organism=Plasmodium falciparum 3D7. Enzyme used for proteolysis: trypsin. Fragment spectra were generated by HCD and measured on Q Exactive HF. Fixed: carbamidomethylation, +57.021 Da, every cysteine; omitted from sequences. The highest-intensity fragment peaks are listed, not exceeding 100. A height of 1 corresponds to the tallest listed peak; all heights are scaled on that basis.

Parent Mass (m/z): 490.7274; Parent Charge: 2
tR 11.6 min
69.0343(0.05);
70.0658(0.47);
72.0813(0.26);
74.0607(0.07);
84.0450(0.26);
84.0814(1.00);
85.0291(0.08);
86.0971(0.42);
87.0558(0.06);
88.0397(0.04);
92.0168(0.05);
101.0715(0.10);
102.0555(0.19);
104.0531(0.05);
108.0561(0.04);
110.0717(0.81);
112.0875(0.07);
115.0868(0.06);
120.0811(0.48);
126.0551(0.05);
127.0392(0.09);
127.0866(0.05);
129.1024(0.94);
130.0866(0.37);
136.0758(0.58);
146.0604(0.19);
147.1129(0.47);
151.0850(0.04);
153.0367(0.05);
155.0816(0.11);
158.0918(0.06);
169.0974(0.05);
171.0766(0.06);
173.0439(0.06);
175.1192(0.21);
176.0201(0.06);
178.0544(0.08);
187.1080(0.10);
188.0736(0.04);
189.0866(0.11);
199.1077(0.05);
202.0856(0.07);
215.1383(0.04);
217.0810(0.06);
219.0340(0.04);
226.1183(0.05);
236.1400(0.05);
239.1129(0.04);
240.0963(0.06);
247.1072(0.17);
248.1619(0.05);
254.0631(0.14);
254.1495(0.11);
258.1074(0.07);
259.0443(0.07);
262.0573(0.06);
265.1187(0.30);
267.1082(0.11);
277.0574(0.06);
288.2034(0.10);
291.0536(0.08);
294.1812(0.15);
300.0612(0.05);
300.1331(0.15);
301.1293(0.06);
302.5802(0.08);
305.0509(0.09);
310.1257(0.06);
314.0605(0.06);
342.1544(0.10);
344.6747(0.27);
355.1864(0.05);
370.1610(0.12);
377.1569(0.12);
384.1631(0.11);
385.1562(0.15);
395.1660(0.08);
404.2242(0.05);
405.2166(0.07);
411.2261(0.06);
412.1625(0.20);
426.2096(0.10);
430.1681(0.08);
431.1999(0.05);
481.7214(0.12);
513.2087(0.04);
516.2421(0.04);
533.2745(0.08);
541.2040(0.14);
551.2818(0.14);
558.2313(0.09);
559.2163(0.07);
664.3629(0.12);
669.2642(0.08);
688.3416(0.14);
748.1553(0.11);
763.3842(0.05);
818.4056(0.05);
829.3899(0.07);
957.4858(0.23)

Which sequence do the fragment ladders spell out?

The neutral mass calculated from the precursor m/z 490.7274 and charge 2+ is 979.440 Da.

From the C-terminus, the y series, with water plus one proton (19.018) as its origin:
y1 147.1129: +128.0951 = K
y2 294.1812: +147.0683 = F
y4 551.2818: +257.1006 = a gap, perhaps A + W, or C(+57.02) + P, or E + Q
y5 688.3416: +137.0598 = H
Between the last y ion and the whole peptide (MH+): 292.11 = a gap, perhaps E + Y

b ladder (N-terminus first), start = proton (1.007):
b ion 430.1681: +429.1608 = a gap, not read here
b ion 559.2163: +129.0482 = E
The last b ion falls 403.22 short of MH+ minus water, which corresponds to a gap, not read here

b 559.2163 plus y 294.1812 differs from the neutral mass plus two protons by 128.06 = Q

What the steps support is <292.11>HEQFK; they leave the rest open.

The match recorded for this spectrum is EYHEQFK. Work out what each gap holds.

Gap 292.11 -> EY (292.106)
The whole peptide comes to 979.440 Da, against 979.440 measured.

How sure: confident
Matched peaks:
147.1129  y(1)
294.1812  y(2)
551.2818  y(4)
688.3416  y(5)
344.6747  y(5)^2
426.2096  y(6)^2
430.1681  b(3)
559.2163  b(4)
129.1024  y(1)-18
130.0866  y(1)-17
405.2166  y(3)-17
533.2745  y(4)-18
412.1625  b(3)-18
541.2040  b(4)-18
669.2642  b(5)-18
102.0555  a(1)
265.1187  a(2)
481.7214  prec-18^2
377.1569  int(HEQ-18)
395.1660  int(HEQ)
558.2313  int(YHEQ)
84.0450  immonium E-18
84.0814  immonium K-17
101.0715  immonium Q
110.0717  immonium H
120.0811  immonium F
136.0758  immonium Y